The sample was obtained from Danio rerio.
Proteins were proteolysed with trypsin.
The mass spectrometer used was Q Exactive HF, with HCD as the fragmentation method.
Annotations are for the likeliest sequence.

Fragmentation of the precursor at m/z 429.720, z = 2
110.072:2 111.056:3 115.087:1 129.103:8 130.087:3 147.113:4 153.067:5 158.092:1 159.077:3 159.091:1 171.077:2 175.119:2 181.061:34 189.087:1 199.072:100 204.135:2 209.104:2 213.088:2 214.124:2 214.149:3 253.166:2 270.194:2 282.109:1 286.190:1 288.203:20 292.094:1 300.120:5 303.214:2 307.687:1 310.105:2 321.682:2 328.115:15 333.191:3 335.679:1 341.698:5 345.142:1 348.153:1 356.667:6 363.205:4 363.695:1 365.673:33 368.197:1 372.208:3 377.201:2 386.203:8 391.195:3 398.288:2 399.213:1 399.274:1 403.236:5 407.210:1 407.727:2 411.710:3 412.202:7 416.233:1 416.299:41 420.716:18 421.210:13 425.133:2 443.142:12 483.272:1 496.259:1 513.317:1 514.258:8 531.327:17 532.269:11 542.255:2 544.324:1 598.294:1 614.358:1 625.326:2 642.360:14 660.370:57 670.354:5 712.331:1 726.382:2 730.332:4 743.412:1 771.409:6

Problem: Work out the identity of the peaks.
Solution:
147.11 → y1
303.21 → y2
416.30 → y3
531.33 → y4
743.41 → y6
372.21 → y6²⁺
213.09 → b2
328.12 → b3
443.14 → b4
712.33 → b6
356.67 → b6²⁺
129.10 → y1-H2O
130.09 → y1-NH3
286.19 → y2-NH3
398.29 → y3-H2O
399.27 → y3-NH3
513.32 → y4-H2O
726.38 → y6-NH3
363.21 → y6-H2O²⁺
363.70 → y6-NH3²⁺
310.11 → b3-H2O
425.13 → b4-H2O
348.15 → b6-NH3²⁺
300.12 → a3
420.72 → parent-H2O²⁺
421.21 → parent-NH3²⁺

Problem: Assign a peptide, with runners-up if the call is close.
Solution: DPDDIRK
ID confidence: confident, 99%